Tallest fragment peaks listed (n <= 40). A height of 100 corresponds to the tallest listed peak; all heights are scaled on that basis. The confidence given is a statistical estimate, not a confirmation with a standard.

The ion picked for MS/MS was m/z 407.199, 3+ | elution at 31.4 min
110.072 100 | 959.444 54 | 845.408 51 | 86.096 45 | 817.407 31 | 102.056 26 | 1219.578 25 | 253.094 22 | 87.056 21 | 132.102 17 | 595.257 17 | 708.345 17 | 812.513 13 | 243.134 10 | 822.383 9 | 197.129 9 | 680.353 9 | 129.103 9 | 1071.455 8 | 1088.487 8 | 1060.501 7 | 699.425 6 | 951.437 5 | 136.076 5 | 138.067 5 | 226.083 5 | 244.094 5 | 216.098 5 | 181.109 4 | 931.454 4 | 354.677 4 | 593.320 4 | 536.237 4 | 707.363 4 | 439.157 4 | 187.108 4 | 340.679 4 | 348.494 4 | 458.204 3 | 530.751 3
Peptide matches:
- HDADRIHNEL | near certain, 99%
Modified residues: none; Chemical formula: C50H78N18O18; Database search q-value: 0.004; From protein: Phosphatidylinositol 4-kinase alpha (PI4KA, P42356); Position in protein: 419-428; Species: Homo sapiens; Observed mass: 1218.575 Da
What each peak is: 110.07 is imm H | 959.44 is b8 | 845.41 is b7 | 86.10 is imm L/I | 817.41 is a7 | 102.06 is imm E | 1219.58 is prec | 253.09 is b2 | 87.06 is imm N | 132.10 is y1 | 595.26 is b5 | 708.35 is b6 | 243.13 is y2-H2O | 680.35 is a6 | 1071.46 is b9-NH3 | 1088.49 is b9 | 226.08 is int(NE-H2O) | 244.09 is int(NE) | 216.10 is int(NE-CO) | 931.45 is a8 | 354.68 is b6(2+) | 536.24 is b9-NH3(2+) | 439.16 is b4

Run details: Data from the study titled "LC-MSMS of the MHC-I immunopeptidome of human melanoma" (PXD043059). The sample was sourced from Homo sapiens. Recorded for this sample: extract: MHC class I immunoprecipitated peptides. Digestion enzyme: none used. Recorded on orbitrap.